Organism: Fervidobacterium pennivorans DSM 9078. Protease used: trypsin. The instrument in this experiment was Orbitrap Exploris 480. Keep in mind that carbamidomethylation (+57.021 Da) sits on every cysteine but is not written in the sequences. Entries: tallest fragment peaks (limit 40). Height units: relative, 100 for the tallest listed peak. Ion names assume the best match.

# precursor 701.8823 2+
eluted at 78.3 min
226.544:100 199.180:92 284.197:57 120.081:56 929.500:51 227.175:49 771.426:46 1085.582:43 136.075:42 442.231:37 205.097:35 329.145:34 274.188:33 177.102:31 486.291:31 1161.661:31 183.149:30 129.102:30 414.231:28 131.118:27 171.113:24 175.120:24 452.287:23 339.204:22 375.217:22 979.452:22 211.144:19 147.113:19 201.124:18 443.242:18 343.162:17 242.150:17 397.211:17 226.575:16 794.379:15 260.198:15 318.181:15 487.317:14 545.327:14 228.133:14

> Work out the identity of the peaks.
147.113 [y1 +K], 375.217 [y3 +ID], 545.327 [y5 +GI], 771.426 [y7 +PE], 929.500 [y9 +GT], 1085.582 [y11 +GV], 205.097 [b2 +GF], 318.181 [b3 +L], 129.102 [y1-H2O], 177.102 [a2], 284.197 [internal GII], 397.211 [internal PEGI], 120.081 [imm. F]

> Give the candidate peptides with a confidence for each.
GFLGVGTPEGIIDK
Confidence: 0.99

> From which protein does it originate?
3-oxoacid CoA-transferase, A subunit (Ferpe_0536, H9UAY1), residues 23 to 36.

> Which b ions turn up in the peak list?
b2 and b3.

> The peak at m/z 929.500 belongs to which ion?
mz=929.500; ion=y9; description=the last 9 residues (GTPEGIIDK), charge 1+

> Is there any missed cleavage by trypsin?
No missed cleavages.